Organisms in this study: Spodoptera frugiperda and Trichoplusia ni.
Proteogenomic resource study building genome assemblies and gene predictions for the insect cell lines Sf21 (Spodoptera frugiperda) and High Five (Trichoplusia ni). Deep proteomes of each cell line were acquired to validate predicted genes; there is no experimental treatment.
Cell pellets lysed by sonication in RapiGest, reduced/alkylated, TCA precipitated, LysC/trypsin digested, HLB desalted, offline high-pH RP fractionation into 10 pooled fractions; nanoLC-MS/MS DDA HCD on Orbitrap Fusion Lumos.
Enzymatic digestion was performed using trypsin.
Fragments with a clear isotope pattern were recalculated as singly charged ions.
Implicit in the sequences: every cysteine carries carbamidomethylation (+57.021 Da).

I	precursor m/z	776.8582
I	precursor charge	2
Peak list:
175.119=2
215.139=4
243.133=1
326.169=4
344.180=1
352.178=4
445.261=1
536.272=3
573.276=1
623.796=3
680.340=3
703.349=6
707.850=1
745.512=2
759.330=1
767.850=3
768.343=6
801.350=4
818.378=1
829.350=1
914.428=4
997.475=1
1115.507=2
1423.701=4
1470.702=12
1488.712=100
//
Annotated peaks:
y1 175.12
y3 445.26
y5 703.35
y6 818.38
b2 243.13
b3 344.18
y6-NH3 801.35
y7-NH3 914.43
b3-H2O 326.17
a2 215.14
p-H2O++ 767.85
p-NH3++ 768.34
Assignment: ELTM[Oxidation]MIDEENRR 55%; or ELTMM[Oxidation]IDEENRR 45%
Protein's organism: Trichoplusia ni